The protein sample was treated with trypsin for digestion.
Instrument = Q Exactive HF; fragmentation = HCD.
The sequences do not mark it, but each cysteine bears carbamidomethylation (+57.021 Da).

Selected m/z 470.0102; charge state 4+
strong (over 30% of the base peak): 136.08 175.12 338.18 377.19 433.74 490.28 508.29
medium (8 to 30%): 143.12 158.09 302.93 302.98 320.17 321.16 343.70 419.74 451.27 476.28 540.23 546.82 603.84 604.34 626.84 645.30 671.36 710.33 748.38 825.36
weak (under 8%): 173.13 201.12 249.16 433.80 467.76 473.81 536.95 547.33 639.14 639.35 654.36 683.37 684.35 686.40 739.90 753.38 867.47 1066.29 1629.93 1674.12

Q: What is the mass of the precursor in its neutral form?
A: With 1.00728 as the proton mass, (m/z − 1.00728) × 4 = 1876.012 Da.

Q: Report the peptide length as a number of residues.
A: 15 residues long.

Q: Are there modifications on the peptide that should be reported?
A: Negative.

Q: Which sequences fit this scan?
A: IRMTHNLLLNYGLYR - 99%

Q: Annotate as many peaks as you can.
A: 136.08 -> imm. Y | 158.09 -> y(1)-NH3 | 175.12 -> y(1) | 201.12 -> b(3)++ | 320.17 -> b(5)++ | 321.16 -> y(2)-NH3 | 338.18 -> y(2) | 377.19 -> b(6)++ | 433.74 -> b(7)++ | 451.27 -> y(3) | 490.28 -> b(8)++ | 508.29 -> y(4) | 546.82 -> b(9)++ | 603.84 -> b(10)++ | 639.35 -> b(5) | 671.36 -> y(5) | 753.38 -> b(6)

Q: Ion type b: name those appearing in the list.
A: b3, b5, b6, b7, b8, b9 and b10.